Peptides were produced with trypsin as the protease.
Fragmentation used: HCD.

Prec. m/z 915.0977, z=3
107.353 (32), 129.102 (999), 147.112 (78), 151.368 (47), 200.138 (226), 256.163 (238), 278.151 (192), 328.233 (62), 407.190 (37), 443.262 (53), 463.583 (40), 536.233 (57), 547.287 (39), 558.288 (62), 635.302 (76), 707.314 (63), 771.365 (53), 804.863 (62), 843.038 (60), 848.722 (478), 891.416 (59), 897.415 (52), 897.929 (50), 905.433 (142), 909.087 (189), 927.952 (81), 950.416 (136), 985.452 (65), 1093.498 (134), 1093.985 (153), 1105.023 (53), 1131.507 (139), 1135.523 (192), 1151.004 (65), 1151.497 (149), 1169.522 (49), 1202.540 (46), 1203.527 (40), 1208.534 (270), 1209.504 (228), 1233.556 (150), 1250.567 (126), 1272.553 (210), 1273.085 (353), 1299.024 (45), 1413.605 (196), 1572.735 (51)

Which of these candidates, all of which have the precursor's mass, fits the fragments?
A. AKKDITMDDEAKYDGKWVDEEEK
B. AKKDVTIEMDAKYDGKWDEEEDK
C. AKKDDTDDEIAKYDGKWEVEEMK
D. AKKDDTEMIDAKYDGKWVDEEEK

Candidate C: AKKDDTDDEIAKYDGKWEVEEMK. Count the b and y ions that match: 8 for A, 8 for B, 25 for C and 10 for D.

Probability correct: 99%
Annotated peaks: y1-H2O 129.102, y20 2+ 1208.534, b2 200.138, y21 2+ 1272.553, y11 1413.605, y2 278.151, y9 1135.523, p-H2O 3+ 909.087, b21 2+ 1233.556, y19 2+ iso1 1151.497, b10 1131.507, y7 950.416, y18 2+ 1093.498, y10 1250.567, y15 2+ 927.952, y1 147.112, y5 635.302, y19 2+ 1151.004, y16 2+ 985.452, y11 2+ 707.314, b14 2+ 804.863, b3 328.233, b5 558.288, y22 3+ 891.416, y4 536.233, b4 443.262, y12 2+ 771.365, b16 2+ 897.415, b11 1202.540, y3 407.190